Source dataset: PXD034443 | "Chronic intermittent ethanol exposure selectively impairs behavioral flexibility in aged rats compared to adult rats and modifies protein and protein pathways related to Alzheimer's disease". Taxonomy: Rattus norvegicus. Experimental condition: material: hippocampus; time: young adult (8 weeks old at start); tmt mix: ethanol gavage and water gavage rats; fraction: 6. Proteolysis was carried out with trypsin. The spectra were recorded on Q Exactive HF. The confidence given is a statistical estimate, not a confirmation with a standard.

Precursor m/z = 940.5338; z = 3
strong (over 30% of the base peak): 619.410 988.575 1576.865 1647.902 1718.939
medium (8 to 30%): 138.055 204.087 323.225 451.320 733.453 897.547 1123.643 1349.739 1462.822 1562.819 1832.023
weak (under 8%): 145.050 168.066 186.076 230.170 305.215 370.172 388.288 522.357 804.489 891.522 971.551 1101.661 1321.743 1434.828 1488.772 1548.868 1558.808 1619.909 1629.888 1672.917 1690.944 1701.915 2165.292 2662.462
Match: [+304.2071]-C[+57.0215]K[+304.2071]PEPELNAAIPSANPAK[+304.2071]
Conf.: 99%
Modifications: a TMTpro tag on the N-terminus, carbamidomethylation on C1, a TMTpro tag on K2 and a TMTpro tag on K18 | Chemical formula: C106[13C]21H210N26[15N]6O36S | Theoretical neutral mass: 2818.5833 Da | Mass error: -1.3 ppm | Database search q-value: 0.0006 | Source protein: Programmed cell death 6-interacting protein (Pdcd6ip, Q9QZA2) | Residues: 529-546 | Protein's organism: Rattus norvegicus | Precursor neutral mass: 2818.580 Da | Peptide ends: one end was not made by the enzyme
Interpreted peaks:
whole tag: 305.215
internal PSAN: 370.172
y(1): 451.320
y(2): 522.357
y(3): 619.410
y(4): 733.453
y(5): 804.489
y(6): 891.522
b(2): 897.547
y(7)-NH3: 971.551
y(7): 988.575
y(8): 1101.661
b(4): 1123.643
a(6): 1321.743
b(6): 1349.739
a(7): 1434.828
b(7): 1462.822
a(8): 1548.868
b(8): 1576.865
a(9): 1619.909
b(9)-H2O: 1629.888
b(9): 1647.902
a(10): 1690.944
b(10)-NH3: 1701.915
b(10): 1718.939
b(11): 1832.023